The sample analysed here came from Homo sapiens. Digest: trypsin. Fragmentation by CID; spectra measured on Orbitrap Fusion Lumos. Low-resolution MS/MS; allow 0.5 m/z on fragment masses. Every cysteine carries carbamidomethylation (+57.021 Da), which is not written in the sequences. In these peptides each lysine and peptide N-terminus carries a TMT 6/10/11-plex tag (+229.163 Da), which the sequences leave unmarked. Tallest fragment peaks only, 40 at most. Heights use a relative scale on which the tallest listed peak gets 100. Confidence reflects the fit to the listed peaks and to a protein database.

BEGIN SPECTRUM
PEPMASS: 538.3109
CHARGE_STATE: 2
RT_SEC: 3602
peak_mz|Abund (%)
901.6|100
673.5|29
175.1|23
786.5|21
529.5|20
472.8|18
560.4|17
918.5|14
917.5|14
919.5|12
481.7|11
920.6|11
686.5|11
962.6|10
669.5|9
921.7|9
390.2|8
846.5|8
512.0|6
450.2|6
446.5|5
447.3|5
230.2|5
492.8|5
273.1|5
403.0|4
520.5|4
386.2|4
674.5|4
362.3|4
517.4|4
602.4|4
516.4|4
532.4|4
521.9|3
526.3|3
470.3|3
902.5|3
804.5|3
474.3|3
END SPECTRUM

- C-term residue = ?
  R, arginine.

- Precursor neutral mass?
  Subtract 1.00728 from the m/z and multiply the result by 2: 1074.607 Da.

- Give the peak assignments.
  175.1 -> y(1) +R, 516.4 -> y(4) +LLD, 686.5 -> y(6) +GL, 390.2 -> b(1) +C, 447.3 -> b(2) +G, 560.4 -> b(3) +L, 673.5 -> b(4) +L, 786.5 -> b(5) +L, 901.6 -> b(6) +D, 273.1 -> y(2)-NH3, 386.2 -> y(3)-NH3, 669.5 -> y(6)-NH3, 362.3 -> a(1), 532.4 -> a(3), 529.5 -> p-H2O²⁺, 674.5 -> b(4) iso1, 902.5 -> b(6) iso1

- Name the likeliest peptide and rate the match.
  CGLLLDR (confidence 99%)

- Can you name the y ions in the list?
  y1, y4 and y6.

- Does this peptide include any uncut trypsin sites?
  Missed sites: 0.